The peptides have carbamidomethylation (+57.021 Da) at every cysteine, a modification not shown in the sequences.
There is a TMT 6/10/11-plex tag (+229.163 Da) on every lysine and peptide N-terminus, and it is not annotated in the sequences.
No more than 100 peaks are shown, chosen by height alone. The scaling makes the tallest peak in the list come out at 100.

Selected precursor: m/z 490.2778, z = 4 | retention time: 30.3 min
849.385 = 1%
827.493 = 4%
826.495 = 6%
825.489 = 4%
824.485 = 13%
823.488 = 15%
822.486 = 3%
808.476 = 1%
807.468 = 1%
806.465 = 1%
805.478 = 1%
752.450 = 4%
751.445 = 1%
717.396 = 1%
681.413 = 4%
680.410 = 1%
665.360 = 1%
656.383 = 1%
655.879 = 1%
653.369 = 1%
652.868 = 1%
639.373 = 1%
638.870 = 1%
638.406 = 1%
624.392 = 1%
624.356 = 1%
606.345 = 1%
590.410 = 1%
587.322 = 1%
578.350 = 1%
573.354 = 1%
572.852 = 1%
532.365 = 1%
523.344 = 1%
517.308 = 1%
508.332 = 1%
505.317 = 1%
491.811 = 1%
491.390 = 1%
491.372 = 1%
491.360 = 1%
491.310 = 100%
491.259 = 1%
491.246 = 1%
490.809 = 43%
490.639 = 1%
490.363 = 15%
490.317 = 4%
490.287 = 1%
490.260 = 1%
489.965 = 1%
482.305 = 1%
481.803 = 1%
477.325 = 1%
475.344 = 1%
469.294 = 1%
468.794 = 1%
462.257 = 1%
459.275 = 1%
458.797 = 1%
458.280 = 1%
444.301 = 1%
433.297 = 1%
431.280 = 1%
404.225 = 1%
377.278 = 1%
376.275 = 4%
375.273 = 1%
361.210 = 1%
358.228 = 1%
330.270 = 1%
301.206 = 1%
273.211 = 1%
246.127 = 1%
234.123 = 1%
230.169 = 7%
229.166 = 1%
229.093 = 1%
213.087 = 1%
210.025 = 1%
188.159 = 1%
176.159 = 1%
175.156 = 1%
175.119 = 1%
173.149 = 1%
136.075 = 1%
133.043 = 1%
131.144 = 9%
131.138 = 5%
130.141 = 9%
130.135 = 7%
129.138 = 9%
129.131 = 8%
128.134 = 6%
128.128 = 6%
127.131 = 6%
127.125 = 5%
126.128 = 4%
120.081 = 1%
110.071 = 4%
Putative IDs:
- KEVTVECHIAGTR (probable, 90%)
PTMs: only the fixed ones
Explained intensity: 27%
Backbone bonds with an ion: 7 of 12
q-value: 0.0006
Source protein: Sodium/potassium-transporting ATPase subunit beta-3 (Atp1b3, P97370)
Observed mass: 1957.082 Da
Order not shown by the fragments: K1-T4, A10-T12
Peak annotations: 110.07 is immonium H, 126.13 is reporter ion, 127.13 is reporter ion, 127.13 is reporter ion, 128.13 is reporter ion, 128.13 is reporter ion, 129.13 is reporter ion, 129.14 is reporter ion, 130.14 is reporter ion, 130.14 is reporter ion, 131.14 is reporter ion, 131.14 is reporter ion, 133.04 is immonium C(cam), 175.12 is y1, 230.17 is cleaved tag, 404.23 is y4, 458.80 is b4(2+), 508.33 is b5(2+), 517.31 is y5, 572.85 is b6(2+), 573.35 is b6(2+) isotope, 652.87 is b7(2+), 653.37 is prec(3+)

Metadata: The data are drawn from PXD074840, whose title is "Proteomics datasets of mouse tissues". The sample was prepared from Mus musculus. Sample conditions: strain: C57BL/6N; sex: male and female mixed in TMT set. Digest: trypsin. Instrument: Orbitrap Exploris 240, HCD.